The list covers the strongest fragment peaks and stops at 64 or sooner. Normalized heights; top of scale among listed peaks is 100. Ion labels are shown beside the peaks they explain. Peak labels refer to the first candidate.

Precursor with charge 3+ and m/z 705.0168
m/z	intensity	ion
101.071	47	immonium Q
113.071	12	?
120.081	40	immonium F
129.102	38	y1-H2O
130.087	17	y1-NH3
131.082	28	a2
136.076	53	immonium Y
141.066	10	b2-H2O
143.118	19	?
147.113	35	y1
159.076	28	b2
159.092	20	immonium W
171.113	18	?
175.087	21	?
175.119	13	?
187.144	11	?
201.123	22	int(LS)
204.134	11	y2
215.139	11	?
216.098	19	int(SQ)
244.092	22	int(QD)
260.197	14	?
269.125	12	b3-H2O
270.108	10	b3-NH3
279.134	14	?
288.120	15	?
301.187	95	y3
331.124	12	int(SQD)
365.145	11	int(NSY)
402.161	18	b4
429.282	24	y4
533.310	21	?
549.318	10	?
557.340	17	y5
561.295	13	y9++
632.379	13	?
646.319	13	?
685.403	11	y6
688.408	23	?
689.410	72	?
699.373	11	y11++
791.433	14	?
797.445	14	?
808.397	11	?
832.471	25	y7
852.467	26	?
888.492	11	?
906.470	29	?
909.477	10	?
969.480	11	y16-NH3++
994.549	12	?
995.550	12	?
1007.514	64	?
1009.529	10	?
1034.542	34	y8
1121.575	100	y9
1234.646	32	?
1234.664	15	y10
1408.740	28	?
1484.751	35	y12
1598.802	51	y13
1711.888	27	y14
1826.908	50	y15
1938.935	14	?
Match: ASQDINSYLSW(ox)FQQKPGK (confidence 90%)
Modified residues: oxidation on W11
Calculated mass: 2112.0276 Da
Precursor mass error: +0.5 ppm
Cleavages seen: 16 of 17
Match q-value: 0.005
Measured neutral mass: 2112.029 Da
Order taken from the database: A1-S2

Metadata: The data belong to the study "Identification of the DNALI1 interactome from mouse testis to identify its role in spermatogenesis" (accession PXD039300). The sample under study is from Mus musculus. Sample details: material: testis; genotype: wild type; treatment: anti-DNALI1 immunoprecipitation; extract: anti-DNALI1 immunoprecipitate; method: Orbitrap Fusion HCD DDA. Enzymatic digestion was performed using trypsin. Multiply charged fragments may be listed at their singly charged m/z, since the data were charge-deconvoluted.